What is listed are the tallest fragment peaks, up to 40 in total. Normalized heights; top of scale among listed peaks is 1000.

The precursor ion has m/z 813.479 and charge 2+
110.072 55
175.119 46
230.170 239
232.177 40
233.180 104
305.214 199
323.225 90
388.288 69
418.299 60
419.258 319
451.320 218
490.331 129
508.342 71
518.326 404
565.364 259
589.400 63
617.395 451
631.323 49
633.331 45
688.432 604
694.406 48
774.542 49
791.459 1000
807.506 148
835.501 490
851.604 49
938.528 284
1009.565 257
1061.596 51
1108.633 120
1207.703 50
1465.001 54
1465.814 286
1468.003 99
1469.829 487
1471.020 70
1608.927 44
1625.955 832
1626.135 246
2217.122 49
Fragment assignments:
ion	m/z
y1 +K(+304.21)	451.32
y2 +G	508.34
y3 +G	565.36
y4 +E	694.41
y5 +P	791.46
y6 +F	938.53
y7 +A	1009.57
y8 +V	1108.63
y9 +V	1207.70
b1 +(+304.21)-N	419.26
b2 +V	518.33
b3 +V	617.40
b4 +A	688.43
b5 +F	835.50
b7 +PE	1061.60
a2	490.33
a3	589.40
a5	807.51
parent	1625.96
cleaved tag	305.21
Possible sequences:
  (+304.21)-NVVAFPEGGK(+304.21) (99%)
Modified residues: a TMTpro tag on the N-terminus and a TMTpro tag on K10 | Backbone bonds with an ion: 9 of 9 | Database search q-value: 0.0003 | Protein: Interleukin-6 receptor subunit beta (LOC103057304, A0A9F5N022) | Residues whose order the peaks leave open: none

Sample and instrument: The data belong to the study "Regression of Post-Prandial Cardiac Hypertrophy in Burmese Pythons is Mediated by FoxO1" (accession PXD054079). Sample source (organism): Python bivittatus. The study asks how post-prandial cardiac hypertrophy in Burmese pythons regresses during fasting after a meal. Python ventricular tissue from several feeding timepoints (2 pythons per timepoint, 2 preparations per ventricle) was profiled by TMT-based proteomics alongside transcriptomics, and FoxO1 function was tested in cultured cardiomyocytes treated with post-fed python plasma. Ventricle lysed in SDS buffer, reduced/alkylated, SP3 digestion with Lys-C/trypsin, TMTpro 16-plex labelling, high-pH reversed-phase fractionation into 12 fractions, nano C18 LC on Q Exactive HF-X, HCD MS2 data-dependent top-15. Sample details: material: heart ventricle tissue; mixed: pooled feeding timepoints (TMT multiplex). The sample was digested using trypsin. Spectra were acquired on Q Exactive HF-X. Fragment m/z values are singly charged equivalents where a charge could be assigned, and as recorded otherwise.